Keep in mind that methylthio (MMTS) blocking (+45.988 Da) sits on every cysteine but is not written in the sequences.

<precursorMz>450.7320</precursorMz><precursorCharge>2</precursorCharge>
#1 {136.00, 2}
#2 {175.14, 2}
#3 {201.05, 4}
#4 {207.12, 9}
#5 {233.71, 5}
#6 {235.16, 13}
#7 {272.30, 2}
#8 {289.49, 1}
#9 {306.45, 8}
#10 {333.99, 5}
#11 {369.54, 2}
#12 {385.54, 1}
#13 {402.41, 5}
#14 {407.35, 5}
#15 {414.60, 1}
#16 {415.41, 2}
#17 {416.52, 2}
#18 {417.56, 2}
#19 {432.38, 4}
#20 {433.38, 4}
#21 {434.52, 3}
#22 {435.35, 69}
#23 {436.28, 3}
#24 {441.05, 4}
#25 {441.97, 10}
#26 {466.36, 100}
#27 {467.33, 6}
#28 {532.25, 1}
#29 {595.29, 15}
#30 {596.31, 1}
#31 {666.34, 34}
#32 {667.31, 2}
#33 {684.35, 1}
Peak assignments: y2 +PR (272.30), y4 +PP (466.36), y4^2 (233.71), y5 +E (595.29), y6 +A (666.34), y6^2 (333.99), y7^2 +Y (415.41), b2 +AY (235.16), b3 +A (306.45), b4 +E (435.35), a2 (207.12), a4 (407.35), prec-18^2 (441.97), imm Y (136.00), b4 13C (436.28), y4 13C (467.33), y5 13C (596.31), y6 13C (667.31)
Top hit: AYAEPPPR
Estimated probability: 99%
Formula: C41H61N11O12 | Precursor mass error: -0.7 ppm | Share of listed intensity explained: 89% | From protein: NADH dehydrogenase [ubiquinone] iron-sulfur protein 5 (BEMITA_LOCUS10996, A0A9P0F521) | Protein positions: 95-102 | Protein's organism: Bemisia tabaci | Stretches of unproven order: P7-R8

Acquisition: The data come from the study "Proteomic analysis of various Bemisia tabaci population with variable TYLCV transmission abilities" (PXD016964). The biological material was derived from Bemisia tabaci. Conditions of this sample: material: whole adult insects; medium: cotton seedlings. Proteins were digested with trypsin. The instrument used was LTQ Orbitrap Velos. The fragment scans are low resolution (about ±0.5 m/z).